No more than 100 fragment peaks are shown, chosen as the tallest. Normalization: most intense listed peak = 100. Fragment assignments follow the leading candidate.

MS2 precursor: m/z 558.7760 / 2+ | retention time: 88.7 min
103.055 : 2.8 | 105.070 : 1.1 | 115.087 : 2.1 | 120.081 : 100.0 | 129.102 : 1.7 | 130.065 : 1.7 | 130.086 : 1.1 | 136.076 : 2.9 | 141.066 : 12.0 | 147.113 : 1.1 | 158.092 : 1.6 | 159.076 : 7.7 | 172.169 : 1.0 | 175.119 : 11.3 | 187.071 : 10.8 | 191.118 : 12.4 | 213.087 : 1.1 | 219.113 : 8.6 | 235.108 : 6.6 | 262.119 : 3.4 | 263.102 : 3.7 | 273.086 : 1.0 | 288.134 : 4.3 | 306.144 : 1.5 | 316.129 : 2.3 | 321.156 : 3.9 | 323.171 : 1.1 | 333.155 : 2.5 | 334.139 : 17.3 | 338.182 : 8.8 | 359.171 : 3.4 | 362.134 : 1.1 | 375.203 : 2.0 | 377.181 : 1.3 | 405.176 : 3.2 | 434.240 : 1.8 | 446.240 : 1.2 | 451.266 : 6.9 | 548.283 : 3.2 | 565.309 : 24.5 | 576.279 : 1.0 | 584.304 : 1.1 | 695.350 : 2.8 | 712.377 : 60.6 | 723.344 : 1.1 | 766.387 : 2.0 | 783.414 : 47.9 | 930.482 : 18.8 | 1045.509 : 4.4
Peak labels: imm. F 120.08, y5 712.38, y6 783.41, y4 565.31, y7 930.48, b3 334.14, internal-FA-CO 191.12, y1 175.12, b2 187.07, y2 338.18, internal-FA 219.11, a2 159.08, y3 451.27, internal-DF-CO 235.11, y8 1045.51, y2-NH3 321.16, internal-DF 263.10, internal-FN 262.12, b4 405.18, y4-NH3 548.28, imm. Y 136.08, y5-NH3 695.35, internal-AFN 333.16, b3-H2O 316.13, y6-NH3 766.39, internal-FNL 375.20, y3-NH3 434.24, y1-NH3 158.09, a3 306.14, a4 377.18, internal-AFNL 446.24
Best hit: ADFAFNLYR
P(correct): 0.99
Modified residues: none; Chemical formula: C53H73N13O14; Error: -2.3 ppm; Intensity explained: 91%; Protein: Thyroxine-binding globulin (SERPINA7, P05543); Position in protein: 47-55; Measured neutral mass: 1115.537 Da

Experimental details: Sample: Homo sapiens. Recorded for this sample: extract: depleted plasma, basic reversed-phase peptide fraction; fraction: 4. Fragment ions were generated by HCD.